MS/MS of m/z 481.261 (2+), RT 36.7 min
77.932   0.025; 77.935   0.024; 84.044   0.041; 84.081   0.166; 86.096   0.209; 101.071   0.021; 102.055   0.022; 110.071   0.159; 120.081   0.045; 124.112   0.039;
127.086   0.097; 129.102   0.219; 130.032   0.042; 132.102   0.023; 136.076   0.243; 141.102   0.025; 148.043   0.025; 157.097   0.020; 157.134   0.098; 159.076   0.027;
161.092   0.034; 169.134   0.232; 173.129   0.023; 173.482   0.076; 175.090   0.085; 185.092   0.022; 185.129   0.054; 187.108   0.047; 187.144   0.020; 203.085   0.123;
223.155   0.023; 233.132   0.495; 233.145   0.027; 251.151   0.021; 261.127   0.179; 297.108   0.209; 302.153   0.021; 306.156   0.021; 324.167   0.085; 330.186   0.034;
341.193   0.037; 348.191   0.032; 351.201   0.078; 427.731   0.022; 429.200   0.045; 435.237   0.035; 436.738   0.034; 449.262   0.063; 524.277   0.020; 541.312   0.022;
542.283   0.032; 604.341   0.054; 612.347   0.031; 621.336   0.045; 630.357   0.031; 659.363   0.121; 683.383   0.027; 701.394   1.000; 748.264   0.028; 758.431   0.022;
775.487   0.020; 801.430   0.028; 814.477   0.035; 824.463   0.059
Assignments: 161.092 y2 +AA, 604.341 y6, 701.394 y7 +P, 351.201 y7^2+, 814.477 y8 +L, 261.127 b2 +M(ox)L, 801.430 b7, 436.738 b8^2+ +A, 683.383 y7-H2O, 427.731 b8-H2O^2+, 233.132 a2, 330.186 a3, 449.262 parent-CH4SO^2+, 157.097 int. PS-CO, 159.076 int. SA, 185.092 int. PS, 341.193 int. PSR, 541.312 int. PSRIS, 612.347 int. PSRISA, 86.096 immonium L/I
Likeliest peptide: M(ox)LPSRISAA
Reliability: very high
Alternative assignments: n/a
Intensity explained: 46%
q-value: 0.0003
From protein: Plakophilin-2 (PKP2, Q99959)
Organism: Homo sapiens
Neutral mass: 960.507 Da
Residues the ladder does not order: S4-S7

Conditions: The sample was taken from Homo sapiens. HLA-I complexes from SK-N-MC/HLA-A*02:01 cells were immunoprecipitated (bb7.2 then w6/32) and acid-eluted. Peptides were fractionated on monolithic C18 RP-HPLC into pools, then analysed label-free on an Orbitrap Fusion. Experimental condition: run type: fraction series; strain: SK-N-MC expressing HLA-A*02:01; material: cells; health: Ewing sarcoma; treatment: interferon gamma; dose: 100 IU/mL; time: 24 h; extract: HLA class I peptides (bb7.2 immunoprecipitation); fraction: 4. The experiment did not involve protease digestion of the sample. Acquired on Orbitrap Fusion with HCD.